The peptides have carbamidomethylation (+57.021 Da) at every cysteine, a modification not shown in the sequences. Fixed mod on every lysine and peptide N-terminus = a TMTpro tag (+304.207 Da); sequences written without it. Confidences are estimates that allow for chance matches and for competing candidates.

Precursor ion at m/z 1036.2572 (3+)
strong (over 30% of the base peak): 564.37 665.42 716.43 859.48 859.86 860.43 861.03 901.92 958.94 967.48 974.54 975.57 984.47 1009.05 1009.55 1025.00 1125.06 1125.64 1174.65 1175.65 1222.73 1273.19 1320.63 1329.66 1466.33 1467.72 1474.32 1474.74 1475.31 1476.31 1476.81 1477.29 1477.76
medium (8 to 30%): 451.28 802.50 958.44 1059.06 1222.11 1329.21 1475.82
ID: LKAEVSHTEDTITVDGHTIK [fairly confident, 90%]
Elemental formula: C118[13C]21H231N29[15N]6O43; Matched intensity: 39%; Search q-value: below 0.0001; Protein: NAD-dependent glyceraldehyde-3-phosphate dehydrogenase (KY5_1871c, A0A291Q5A1)
Fragment matches: 451.28 (y1) | 564.37 (y2) | 665.42 (y3) | 802.50 (y4) | 859.48 (y5) | 860.43 (b10 2+) | 958.44 (b12-H2O 2+ or b12-NH3 2+) | 967.48 (b12 2+) | 974.54 (y6) | 975.57 (y6 13C) | 1059.06 (b14-NH3 2+) | 1125.06 (b15 2+) | 1174.65 (y8) | 1222.11 (b17 2+) | 1329.21 (b19 2+) | 1474.74 (b8)

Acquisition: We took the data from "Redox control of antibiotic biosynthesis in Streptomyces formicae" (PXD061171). The specimen is from Streptomyces formicae. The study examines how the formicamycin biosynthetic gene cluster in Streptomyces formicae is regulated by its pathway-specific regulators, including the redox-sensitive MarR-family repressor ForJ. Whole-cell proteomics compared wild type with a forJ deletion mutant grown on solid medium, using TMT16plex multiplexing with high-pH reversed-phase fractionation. The sample: material: whole-cell biomass; medium: SFM agar; time: 5 days growth. Proteins were proteolysed with trypsin. The instrument was Orbitrap Eclipse, and the fragmentation method was CID. The fragment scans are low resolution (about ±0.5 m/z).